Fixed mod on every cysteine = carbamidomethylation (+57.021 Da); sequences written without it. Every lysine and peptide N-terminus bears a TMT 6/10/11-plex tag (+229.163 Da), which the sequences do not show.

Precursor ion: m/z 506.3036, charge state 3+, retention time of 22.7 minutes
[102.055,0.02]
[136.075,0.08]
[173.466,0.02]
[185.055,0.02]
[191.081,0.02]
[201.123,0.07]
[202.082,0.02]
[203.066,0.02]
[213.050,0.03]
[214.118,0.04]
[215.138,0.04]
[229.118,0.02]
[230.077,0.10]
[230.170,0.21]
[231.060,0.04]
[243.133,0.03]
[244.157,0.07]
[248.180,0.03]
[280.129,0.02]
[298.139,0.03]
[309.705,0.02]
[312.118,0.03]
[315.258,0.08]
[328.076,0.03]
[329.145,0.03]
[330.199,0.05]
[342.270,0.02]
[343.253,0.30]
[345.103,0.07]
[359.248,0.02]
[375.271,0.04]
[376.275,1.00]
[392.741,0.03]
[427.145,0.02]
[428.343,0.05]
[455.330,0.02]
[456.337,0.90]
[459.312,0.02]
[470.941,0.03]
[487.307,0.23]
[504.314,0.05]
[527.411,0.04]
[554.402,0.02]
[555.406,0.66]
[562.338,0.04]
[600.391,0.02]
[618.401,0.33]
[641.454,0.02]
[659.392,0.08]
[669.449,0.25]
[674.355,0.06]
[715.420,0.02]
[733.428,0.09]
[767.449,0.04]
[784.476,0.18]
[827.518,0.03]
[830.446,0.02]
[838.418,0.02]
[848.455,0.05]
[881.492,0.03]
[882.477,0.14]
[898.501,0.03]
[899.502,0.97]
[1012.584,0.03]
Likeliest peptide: IIVNDDLEK
Reliability: 99%
Alternatives: -
Modifications: only the fixed ones
Theoretical neutral mass: 1515.8914 Da
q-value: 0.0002
Residues the ladder does not order: none
Assigned peaks:
| m/z | ion |
|---|---|
| 102.055 | immonium E |
| 201.123 | DL-CO internal |
| 202.082 | ND-CO internal |
| 203.066 | DD-CO internal |
| 214.118 | VN internal |
| 215.138 | LE-CO internal |
| 229.118 | DL internal |
| 230.077 | ND internal |
| 230.170 | whole tag |
| 231.060 | DD internal |
| 243.133 | LE internal |
| 244.157 | y2-H2O^2+ |
| 309.705 | y3^2+ |
| 315.258 | a1 |
| 329.145 | VND internal |
| 343.253 | b1 |
| 345.103 | NDD internal |
| 359.248 | y1-NH3 |
| 376.275 | y1 |
| 428.343 | a2 |
| 456.337 | b2 |
| 487.307 | y2-H2O |
| 527.411 | a3 |
| 555.406 | b3 |
| 600.391 | y3-H2O |
| 618.401 | y3 |
| 641.454 | a4 |
| 669.449 | b4 |
| 715.420 | y4-H2O |
| 733.428 | y4 |
| 767.449 | b5-NH3 |
| 784.476 | b5 |
| 830.446 | y5-H2O |
| 848.455 | y5 |
| 881.492 | b6-H2O |
| 882.477 | b6-NH3 |
| 899.502 | b6 |
| 1012.584 | b7 |

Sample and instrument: Taxon: Thermochaetoides thermophila. The digest was prepared with trypsin. Mass spectrometer Q Exactive Plus, fragmentation HCD.